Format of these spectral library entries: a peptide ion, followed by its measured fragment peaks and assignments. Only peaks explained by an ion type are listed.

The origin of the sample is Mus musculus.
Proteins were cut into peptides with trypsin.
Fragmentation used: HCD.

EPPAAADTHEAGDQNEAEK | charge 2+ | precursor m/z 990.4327
147.1124: 0.041 "y1", 199.1071: 0.101 "a2", 209.0925: 0.044 "b2-H2O", 227.1021: 0.051 "b2", 240.1338: 0.064 "int(PAA)", 276.1549: 0.043 "y2"
306.1444: 0.107 "b3-H2O", 347.1914: 0.100 "y3", 377.1813: 0.129 "b4-H2O", 448.2193: 0.130 "b5-H2O", 701.3114: 0.041 "y6-NH3", 718.3392: 0.083 "y6"
793.3409: 0.072 "y15(2+)", 872.3819: 0.049 "b9-H2O", 877.3837: 0.197 "y17(2+)", 890.3869: 0.140 "b9", 917.3898: 0.050 "b18(2+)", 925.9080: 0.285 "y18(2+)"
961.4202: 0.134 "y9", 981.4268: 1.000 "precursor-H2O(2+)", 1001.4267: 0.075 "b10-H2O", 1072.4592: 0.072 "b11-H2O", 1090.4624: 0.124 "b11", 1227.5157: 0.112 "y11"
1244.5150: 0.094 "b13-H2O", 1328.5803: 0.127 "y12", 1372.5664: 0.041 "b14-H2O", 1443.6064: 0.091 "y13", 1514.6420: 0.105 "y14", 1585.6647: 0.057 "y15"
1615.6456: 0.042 "b16-H2O", 1753.7622: 0.162 "y17"
Confidence: very high, 99%

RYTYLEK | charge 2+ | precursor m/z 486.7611
84.0812: 0.627 "imm K-NH3", 86.0969: 0.470 "imm L/I", 102.0551: 0.178 "imm E", 129.1021: 0.967 "y1-H2O", 130.0862: 0.664 "y1-NH3", 147.1126: 0.922 "y1"
258.1443: 0.570 "y2-H2O", 276.1546: 0.358 "y2", 320.1711: 0.230 "b2", 477.7574: 0.222 "precursor-H2O(2+)", 552.3018: 1.000 "y4", 584.2833: 0.088 "b4"
635.3393: 0.108 "y5-H2O", 669.3730: 0.235 "a5", 697.3602: 0.202 "b5", 826.4057: 0.112 "b6"
Confidence: very high, 98%